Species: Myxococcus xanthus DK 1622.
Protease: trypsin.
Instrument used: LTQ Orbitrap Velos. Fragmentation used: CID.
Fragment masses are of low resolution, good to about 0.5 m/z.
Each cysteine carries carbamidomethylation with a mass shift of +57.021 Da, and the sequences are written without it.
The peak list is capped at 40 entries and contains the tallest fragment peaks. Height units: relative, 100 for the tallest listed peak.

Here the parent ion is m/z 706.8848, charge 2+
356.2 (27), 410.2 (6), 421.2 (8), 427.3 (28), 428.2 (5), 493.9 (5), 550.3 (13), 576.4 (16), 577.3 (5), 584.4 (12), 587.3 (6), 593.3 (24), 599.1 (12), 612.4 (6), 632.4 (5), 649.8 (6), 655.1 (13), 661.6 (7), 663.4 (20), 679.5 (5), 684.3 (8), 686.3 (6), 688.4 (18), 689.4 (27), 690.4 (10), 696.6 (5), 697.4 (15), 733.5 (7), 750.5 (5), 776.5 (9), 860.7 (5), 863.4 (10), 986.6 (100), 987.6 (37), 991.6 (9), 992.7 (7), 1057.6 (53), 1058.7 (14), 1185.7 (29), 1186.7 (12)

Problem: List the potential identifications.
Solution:
* NLQAPLLLEDMR	near certain, 99%

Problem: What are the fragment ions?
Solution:
ion	m/z
b3	356.2
b4-NH3	410.2
y3	421.2
b4	427.3
b4 M+1	428.2
y8 2+	493.9
y4	550.3
y10-H2O 2+	584.4
y10 2+	593.3
y5	663.4
b7-NH3	733.5
b7	750.5
y6	776.5
y8	986.6
y8 M+1	987.6
b9	992.7
y9	1057.6
y9 M+1	1058.7
y10	1185.7
y10 M+1	1186.7

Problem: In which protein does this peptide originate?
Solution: Ornithine cyclodeaminase/mu-crystallin family protein (MXAN_7058, Q1CWQ2), residues 14 to 25.

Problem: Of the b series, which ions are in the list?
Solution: b3, b4, b7 and b9.

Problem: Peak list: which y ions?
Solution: y3, y4, y5, y6, y8, y9 and y10.

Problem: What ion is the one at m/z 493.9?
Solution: mz=493.9; ion=y8 2+; description=the last 8 residues (PLLLEDMR), charge 2+